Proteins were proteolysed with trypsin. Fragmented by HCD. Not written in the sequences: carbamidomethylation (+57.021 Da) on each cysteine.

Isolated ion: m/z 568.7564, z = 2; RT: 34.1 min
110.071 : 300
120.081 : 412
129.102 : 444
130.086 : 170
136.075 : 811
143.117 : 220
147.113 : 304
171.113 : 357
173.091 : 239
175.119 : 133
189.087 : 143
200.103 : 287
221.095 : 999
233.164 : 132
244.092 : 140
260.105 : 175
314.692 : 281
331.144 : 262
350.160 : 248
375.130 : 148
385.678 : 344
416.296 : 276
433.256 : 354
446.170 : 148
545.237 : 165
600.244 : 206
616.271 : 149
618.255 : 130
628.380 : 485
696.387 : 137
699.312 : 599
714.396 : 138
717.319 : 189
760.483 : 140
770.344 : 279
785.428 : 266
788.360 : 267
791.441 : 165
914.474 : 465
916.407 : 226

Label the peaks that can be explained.
- a2, 143.117
- b2, 171.113
- y2, 221.095
- y3-H2O, 331.144
- int MQD, 375.130
- int AMQD, 446.170
- b5, 545.237
- b6, 616.271
- b7-H2O, 699.312
- b7, 717.319
- b8-H2O, 770.344
- b8, 788.360
- b9, 916.407

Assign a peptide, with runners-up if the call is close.
VAMQDATAQMA
Match confidence: near certain

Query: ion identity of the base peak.
That peak, m/z 221.095, is y2: the last 2 residues (MA), charge 1+.